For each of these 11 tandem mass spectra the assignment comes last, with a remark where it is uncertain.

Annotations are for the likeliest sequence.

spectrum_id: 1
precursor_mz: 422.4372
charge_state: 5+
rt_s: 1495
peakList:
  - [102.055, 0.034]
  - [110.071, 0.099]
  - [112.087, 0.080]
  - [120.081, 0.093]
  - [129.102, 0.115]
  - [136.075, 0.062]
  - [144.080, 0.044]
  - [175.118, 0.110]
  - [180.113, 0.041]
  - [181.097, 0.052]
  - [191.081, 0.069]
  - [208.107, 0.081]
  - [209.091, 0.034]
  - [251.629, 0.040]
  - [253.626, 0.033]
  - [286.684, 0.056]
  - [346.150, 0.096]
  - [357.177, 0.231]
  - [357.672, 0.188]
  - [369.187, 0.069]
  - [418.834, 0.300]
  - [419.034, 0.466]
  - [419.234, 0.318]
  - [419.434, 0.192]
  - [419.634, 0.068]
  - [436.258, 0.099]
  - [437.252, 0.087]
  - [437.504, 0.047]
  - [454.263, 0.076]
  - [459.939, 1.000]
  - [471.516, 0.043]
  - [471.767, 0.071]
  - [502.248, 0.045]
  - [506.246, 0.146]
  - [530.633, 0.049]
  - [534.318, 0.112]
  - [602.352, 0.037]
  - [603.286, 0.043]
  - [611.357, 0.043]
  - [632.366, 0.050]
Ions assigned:
* 175.118 = y1 +R
* 286.684 = y4²⁺ +QLR
* 436.258 = y7²⁺ +GLE
* 534.318 = y9²⁺ +PV
* 459.939 = y12³⁺ +PGR
* 530.633 = y14³⁺ +PD
* 632.366 = y11-NH3²⁺
* 208.107 = b2-H2O
* 209.091 = b2-NH3
* 346.150 = b3-NH3
* 502.248 = b4-NH3
* 251.629 = b4-NH3²⁺
* 357.177 = b6-H2O²⁺
* 357.672 = b6-NH3²⁺
* 418.834 = precursor-H2O⁵⁺
* 419.034 = precursor-NH3⁵⁺
* 369.187 = internal RPD
* 506.246 = internal HRPD
* 102.055 = Imm-E
* 110.071 = Imm-H
* 112.087 = Imm-R-NH3
* 419.234 = precursor-NH3⁵⁺ isotope
* 419.434 = precursor-NH3⁵⁺ 2nd isotope
* 419.634 = precursor-NH3⁵⁺ 3rd isotope
Suggested sequence: QPHRPDPGRPVGLEQLRR
ID confidence: 0.90

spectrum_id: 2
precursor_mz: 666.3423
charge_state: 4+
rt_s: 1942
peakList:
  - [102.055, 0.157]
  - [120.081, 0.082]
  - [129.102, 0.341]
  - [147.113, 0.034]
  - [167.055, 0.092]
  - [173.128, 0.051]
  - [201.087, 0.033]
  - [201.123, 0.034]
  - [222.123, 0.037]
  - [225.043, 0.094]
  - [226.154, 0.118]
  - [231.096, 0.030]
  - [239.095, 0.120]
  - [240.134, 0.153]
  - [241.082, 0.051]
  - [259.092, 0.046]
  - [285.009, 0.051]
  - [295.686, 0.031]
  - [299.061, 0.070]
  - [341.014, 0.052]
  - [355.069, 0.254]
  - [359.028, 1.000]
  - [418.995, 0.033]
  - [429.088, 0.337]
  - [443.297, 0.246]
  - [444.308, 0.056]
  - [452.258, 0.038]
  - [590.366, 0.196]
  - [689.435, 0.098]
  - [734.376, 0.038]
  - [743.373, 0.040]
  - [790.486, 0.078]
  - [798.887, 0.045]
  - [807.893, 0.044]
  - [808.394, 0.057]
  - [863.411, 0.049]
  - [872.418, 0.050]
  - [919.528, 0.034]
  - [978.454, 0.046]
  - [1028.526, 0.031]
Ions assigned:
* 147.113 = y1 +K
* 443.297 = y4 +PKA
* 590.366 = y5 +F
* 295.686 = y5²⁺
* 689.435 = y6 +V
* 790.486 = y7 +T
* 919.528 = y8 +E
* 743.373 = b13²⁺
* 807.893 = b14²⁺ +E
* 872.418 = b15²⁺ +E
* 129.102 = y1-H2O
* 201.123 = y2-NH3
* 240.134 = b2-H2O
* 734.376 = b13-H2O²⁺
* 798.887 = b14-H2O²⁺
* 863.411 = b15-H2O²⁺
* 978.454 = b17-H2O²⁺
* 102.055 = a1
* 120.081 = Imm-F
* 808.394 = b14²⁺ isotope
Suggested sequence: EKPKSDKTEEIAEEEETVFPKAK
ID confidence: 0.90

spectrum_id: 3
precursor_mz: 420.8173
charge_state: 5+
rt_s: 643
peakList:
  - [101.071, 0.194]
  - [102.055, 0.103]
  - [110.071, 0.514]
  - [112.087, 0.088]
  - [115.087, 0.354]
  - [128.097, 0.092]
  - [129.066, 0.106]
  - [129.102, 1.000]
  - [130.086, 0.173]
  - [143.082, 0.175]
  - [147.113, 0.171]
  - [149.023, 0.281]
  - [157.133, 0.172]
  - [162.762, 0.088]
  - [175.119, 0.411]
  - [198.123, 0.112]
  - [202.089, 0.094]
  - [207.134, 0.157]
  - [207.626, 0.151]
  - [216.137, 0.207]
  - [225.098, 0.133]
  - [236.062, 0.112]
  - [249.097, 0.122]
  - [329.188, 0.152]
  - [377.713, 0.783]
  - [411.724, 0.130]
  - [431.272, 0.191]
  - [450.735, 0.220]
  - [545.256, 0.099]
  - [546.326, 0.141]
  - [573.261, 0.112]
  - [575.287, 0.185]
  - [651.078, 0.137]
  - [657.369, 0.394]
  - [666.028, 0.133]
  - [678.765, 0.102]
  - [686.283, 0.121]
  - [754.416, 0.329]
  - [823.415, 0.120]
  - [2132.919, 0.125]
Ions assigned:
* 175.119 = y1 +R
* 431.272 = y3 +QK
* 216.137 = y3²⁺
* 657.369 = y5 +PE
* 329.188 = y5²⁺
* 754.416 = y6 +P
* 377.713 = y6²⁺
* 143.082 = b2 +AA
* 545.256 = b5 +QHH
* 207.626 = y3-NH3²⁺
* 115.087 = a2
* 101.071 = Imm-Q
* 102.055 = Imm-E
* 110.071 = Imm-H
* 112.087 = Imm-R-NH3
Suggested sequence: AAQHHTEEQSKVPPEQKR
ID confidence: 0.90

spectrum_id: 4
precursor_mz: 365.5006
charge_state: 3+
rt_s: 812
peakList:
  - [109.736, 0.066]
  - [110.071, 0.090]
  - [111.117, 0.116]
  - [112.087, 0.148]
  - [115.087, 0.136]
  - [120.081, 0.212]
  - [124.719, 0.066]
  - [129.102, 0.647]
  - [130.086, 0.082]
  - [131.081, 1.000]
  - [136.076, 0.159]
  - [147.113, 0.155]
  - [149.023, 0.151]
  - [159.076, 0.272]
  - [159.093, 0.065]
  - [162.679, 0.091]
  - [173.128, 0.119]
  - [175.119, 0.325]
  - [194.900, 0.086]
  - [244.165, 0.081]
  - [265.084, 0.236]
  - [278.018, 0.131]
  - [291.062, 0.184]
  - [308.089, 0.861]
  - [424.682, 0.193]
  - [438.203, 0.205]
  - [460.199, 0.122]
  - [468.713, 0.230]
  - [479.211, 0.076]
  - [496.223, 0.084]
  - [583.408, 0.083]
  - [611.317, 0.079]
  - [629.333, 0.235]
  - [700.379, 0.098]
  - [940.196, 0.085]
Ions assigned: nothing assigned
Suggested sequence: not identified

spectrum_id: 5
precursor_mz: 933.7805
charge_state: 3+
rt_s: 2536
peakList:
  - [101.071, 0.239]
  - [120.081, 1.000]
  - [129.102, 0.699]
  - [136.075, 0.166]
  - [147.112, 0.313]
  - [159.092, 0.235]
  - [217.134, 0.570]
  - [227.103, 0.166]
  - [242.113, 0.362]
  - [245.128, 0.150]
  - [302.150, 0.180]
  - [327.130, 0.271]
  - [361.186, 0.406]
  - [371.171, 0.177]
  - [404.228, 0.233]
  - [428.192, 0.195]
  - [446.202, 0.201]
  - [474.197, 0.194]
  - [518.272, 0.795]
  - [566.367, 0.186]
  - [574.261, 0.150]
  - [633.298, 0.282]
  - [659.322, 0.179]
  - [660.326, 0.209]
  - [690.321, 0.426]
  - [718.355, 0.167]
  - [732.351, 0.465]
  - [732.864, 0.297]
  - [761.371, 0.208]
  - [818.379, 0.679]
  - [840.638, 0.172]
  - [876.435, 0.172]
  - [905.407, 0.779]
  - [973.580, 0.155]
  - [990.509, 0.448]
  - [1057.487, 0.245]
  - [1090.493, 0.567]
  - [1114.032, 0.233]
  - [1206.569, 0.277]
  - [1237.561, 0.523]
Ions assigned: nothing assigned
Suggested sequence: not identified

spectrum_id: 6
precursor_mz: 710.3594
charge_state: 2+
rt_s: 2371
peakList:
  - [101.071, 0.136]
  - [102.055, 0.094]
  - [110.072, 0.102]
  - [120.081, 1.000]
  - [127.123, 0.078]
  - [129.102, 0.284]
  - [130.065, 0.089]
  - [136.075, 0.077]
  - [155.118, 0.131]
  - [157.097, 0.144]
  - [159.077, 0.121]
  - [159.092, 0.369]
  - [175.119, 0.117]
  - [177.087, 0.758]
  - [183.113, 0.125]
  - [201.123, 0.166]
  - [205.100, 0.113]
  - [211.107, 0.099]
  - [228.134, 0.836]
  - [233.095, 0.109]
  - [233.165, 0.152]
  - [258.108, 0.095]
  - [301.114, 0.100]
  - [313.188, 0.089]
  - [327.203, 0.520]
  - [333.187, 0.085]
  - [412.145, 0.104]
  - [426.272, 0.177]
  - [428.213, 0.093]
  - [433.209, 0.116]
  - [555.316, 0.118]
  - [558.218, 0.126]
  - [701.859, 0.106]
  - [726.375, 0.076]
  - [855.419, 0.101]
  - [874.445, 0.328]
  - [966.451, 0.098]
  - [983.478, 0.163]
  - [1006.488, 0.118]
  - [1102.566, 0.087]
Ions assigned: nothing assigned
Suggested sequence: no confident match

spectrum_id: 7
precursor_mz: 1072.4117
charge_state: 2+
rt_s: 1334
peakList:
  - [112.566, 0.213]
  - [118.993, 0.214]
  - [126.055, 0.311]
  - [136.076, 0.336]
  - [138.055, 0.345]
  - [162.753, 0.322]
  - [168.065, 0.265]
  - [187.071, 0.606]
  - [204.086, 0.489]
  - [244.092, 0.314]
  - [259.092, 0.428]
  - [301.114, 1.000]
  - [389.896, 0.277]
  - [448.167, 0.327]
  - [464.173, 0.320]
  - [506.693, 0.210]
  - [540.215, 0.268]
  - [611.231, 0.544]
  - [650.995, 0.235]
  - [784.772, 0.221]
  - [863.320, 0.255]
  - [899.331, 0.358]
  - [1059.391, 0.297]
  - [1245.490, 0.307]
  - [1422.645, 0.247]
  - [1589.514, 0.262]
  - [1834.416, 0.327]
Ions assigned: nothing assigned
Suggested sequence: unassigned

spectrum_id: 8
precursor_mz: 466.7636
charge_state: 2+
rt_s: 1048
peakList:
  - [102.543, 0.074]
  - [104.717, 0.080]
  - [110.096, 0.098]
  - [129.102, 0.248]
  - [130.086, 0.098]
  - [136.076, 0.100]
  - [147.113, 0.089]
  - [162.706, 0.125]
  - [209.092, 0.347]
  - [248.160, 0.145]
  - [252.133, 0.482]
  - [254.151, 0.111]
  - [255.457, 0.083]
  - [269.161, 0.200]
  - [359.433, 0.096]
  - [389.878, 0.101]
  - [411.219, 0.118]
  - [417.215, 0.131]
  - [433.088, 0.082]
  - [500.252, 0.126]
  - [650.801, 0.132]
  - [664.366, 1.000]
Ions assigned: nothing assigned
Suggested sequence: unassigned

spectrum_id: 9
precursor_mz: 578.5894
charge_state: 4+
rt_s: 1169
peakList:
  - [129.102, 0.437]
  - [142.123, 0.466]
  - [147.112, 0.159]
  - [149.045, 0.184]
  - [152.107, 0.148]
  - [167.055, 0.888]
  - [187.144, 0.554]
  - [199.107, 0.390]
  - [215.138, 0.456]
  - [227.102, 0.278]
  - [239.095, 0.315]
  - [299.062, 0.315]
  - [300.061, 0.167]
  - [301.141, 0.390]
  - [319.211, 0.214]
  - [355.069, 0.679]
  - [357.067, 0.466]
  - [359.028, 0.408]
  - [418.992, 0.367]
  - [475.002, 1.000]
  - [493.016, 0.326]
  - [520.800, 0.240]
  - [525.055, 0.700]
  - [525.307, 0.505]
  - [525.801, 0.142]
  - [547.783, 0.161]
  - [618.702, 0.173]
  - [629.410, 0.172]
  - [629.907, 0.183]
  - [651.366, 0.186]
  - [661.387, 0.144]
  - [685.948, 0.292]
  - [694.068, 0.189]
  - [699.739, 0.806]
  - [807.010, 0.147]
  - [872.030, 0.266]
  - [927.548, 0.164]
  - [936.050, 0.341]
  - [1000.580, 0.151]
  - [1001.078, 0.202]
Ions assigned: nothing assigned
Suggested sequence: not identified

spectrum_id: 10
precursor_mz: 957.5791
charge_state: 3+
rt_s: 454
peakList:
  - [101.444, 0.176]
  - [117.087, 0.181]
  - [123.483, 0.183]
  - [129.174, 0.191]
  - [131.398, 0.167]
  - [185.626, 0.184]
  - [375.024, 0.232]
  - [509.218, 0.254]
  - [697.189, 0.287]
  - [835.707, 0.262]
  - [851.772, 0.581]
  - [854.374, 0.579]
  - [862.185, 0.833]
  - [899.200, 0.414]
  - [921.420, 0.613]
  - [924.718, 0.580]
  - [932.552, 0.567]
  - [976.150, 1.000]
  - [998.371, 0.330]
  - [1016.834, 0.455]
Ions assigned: nothing assigned
Suggested sequence: no reliable match

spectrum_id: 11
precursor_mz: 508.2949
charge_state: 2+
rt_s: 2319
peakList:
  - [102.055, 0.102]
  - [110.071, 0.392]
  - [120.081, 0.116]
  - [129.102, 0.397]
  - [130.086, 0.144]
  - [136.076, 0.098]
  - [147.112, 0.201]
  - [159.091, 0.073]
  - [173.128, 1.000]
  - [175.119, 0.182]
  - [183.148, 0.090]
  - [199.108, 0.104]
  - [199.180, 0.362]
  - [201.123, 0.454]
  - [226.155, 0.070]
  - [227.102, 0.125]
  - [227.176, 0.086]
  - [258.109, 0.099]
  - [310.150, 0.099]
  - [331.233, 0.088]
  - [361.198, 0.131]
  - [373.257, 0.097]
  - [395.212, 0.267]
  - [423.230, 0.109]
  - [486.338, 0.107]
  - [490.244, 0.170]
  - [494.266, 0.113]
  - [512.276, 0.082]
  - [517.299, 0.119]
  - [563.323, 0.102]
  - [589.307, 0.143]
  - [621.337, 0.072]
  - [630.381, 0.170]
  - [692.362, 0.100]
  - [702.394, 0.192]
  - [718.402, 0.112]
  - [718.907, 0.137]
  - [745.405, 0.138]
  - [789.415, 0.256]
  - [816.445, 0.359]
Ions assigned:
* 147.112 = y1 +K
* 563.323 = y5
* 692.362 = y6 +E
* 789.415 = y7 +P
* 395.212 = y7²⁺
* 227.176 = b2 +II
* 129.102 = y1-H2O
* 130.086 = y1-NH3
* 199.180 = a2
* 102.055 = Imm-E
Suggested sequence: IIPEITAMK
ID confidence: 0.75
Other contenders: other, 0.25

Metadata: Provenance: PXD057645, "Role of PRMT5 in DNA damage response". Taxonomy: Homo sapiens. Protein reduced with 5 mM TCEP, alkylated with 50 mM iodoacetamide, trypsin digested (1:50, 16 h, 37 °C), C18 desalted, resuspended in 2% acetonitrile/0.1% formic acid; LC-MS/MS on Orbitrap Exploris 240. Protein cleavage by trypsin. Instrument used: Orbitrap Exploris 240. Fragmentation used: HCD.